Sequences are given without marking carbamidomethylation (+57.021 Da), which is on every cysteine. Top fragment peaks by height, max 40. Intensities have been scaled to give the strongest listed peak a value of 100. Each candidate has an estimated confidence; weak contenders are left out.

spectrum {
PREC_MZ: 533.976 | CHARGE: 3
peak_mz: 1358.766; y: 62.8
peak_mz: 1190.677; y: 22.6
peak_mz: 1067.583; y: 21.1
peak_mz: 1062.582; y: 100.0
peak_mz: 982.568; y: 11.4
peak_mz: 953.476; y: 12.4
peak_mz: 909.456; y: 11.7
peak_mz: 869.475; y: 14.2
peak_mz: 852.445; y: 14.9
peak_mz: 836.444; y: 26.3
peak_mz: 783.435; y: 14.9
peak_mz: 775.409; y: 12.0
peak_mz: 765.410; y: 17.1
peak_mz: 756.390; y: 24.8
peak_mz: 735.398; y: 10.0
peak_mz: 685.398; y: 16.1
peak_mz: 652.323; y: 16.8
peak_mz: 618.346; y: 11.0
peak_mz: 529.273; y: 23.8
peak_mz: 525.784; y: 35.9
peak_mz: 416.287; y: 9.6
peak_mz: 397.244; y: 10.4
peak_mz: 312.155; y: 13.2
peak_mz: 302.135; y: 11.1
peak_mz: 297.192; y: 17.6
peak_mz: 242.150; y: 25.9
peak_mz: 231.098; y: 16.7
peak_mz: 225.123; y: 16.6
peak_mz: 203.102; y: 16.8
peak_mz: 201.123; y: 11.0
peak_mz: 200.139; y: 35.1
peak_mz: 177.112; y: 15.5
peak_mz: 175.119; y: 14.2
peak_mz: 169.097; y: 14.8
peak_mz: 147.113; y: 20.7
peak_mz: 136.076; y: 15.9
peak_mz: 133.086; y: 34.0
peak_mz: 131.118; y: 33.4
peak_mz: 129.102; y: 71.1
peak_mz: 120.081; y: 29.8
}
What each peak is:
120.081 imm. F
129.102 y1-H2O
147.113 y1
225.123 b2-NH3
242.150 b2
297.192 internal-PAK
416.287 y4
618.346 y6
735.398 y14-NH3²⁺
765.410 y7
852.445 y8
982.568 b9
1062.582 y10
1190.677 y11
1358.766 y13
Likeliest peptide: IQPAKPISFSN(deam)GVLK
Confidence in the match: 95%
Elemental formula: C74H122N18O21
Theoretical neutral mass: 1598.9032 Da
Explained intensity: 48%
Bond coverage: 8 of 14
Order not shown by the fragments: I1-Q2, P3-A4, P6-I7, S10-N11, G12-L14

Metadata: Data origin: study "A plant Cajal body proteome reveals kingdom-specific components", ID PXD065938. Source species: Nicotiana benthamiana. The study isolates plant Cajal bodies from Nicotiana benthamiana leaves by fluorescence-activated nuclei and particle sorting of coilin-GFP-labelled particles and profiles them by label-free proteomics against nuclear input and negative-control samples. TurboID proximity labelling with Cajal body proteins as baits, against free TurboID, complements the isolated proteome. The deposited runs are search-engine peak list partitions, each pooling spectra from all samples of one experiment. Experimental condition: material: leaf nuclear fractions and isolated Cajal bodies; extract: fluorescence-activated sorted nuclei and particles, crosslink reversed; method: label-free, Orbitrap Exploris 480, top20 HCD; pooled peak list. The digesting enzyme was trypsin. Multiply charged fragments may be listed at their singly charged m/z, since the data were charge-deconvoluted.